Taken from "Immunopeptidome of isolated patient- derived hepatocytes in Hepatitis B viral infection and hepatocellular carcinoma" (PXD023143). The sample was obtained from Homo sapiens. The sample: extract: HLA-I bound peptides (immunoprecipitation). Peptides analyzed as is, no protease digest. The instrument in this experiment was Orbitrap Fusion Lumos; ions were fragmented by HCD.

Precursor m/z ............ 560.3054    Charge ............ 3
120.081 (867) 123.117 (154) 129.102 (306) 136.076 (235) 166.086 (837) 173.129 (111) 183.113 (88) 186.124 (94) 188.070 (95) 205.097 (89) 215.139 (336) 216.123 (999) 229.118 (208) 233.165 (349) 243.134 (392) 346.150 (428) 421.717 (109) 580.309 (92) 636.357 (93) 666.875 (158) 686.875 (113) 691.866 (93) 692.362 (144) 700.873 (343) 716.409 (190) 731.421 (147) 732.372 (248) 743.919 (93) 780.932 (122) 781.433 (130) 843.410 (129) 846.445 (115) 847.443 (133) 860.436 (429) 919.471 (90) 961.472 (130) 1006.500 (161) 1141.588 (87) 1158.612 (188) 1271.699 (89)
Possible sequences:
1. LESSAKSKINVNEIF (prob. 0.90)
Modified residues: none; Matched intensity: 35%; Bond coverage: 4 of 14; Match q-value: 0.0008
Annotated peaks:
F immonium 120.081
y1 166.086
b2 243.134
b13 2+ 700.873
a2 215.139
b13-NH3 2+ 692.362
b12 2+ 636.357
b13-H2O 2+ 691.866
b12 1271.699